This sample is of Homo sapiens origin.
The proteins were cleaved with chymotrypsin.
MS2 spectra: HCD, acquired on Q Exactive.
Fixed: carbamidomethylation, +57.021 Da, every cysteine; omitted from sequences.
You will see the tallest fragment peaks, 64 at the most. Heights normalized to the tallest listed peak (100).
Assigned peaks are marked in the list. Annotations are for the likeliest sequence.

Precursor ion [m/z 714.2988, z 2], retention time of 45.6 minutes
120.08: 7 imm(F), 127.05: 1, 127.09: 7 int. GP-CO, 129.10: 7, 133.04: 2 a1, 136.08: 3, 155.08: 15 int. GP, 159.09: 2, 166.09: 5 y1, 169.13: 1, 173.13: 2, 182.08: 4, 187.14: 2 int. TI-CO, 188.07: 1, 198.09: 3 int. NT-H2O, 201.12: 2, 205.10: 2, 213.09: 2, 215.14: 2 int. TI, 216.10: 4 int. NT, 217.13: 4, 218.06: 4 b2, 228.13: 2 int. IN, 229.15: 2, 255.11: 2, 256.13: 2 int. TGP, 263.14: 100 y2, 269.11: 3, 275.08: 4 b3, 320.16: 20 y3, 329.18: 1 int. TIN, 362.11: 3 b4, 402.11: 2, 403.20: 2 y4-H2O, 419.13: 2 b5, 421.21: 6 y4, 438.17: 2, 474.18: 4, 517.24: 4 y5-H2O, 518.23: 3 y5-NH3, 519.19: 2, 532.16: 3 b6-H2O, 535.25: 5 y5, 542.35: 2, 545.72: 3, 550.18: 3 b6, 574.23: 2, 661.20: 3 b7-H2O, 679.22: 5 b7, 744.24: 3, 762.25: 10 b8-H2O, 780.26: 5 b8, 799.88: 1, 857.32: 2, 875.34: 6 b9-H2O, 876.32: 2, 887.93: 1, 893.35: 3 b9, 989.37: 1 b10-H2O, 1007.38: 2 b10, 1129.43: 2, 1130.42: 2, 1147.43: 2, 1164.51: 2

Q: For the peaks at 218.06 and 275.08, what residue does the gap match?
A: The observed gap, 57.02, agrees with the residue mass of glycine (G), 57.02.

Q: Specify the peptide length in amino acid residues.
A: Its length is 14 residues.

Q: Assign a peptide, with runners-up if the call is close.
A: CGGSGMETINTGPF
Match confidence: confident, 99%
Could also be: none

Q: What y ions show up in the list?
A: y1, y2, y3, y4 and y5.

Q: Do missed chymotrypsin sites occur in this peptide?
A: Count: 0.